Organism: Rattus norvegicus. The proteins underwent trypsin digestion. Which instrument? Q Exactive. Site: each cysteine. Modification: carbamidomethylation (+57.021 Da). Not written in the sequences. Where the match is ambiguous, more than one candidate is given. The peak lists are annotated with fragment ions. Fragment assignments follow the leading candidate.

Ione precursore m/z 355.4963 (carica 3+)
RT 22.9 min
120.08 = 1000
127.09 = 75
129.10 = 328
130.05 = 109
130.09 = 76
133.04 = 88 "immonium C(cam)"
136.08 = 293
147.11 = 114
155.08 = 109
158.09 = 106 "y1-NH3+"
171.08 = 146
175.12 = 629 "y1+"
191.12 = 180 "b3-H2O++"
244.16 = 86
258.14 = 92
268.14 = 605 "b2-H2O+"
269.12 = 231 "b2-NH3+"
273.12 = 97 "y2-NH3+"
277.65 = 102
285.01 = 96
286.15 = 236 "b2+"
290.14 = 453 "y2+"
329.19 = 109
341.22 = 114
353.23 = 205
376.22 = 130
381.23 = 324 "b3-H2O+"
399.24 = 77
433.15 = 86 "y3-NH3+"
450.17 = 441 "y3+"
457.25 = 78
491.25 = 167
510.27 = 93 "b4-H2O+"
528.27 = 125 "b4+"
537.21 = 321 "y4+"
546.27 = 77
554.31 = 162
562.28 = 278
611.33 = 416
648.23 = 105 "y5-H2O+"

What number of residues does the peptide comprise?
Peptide length = 8 residues.

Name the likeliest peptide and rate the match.
ERLESCDR (99%)

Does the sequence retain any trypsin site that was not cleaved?
Uncut after R2; total 1.

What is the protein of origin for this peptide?
Cytochrome b-c1 complex subunit 6, mitochondrial (Uqcrh, Q5M9I5), residues 46 to 53.

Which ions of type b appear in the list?
b2 and b4.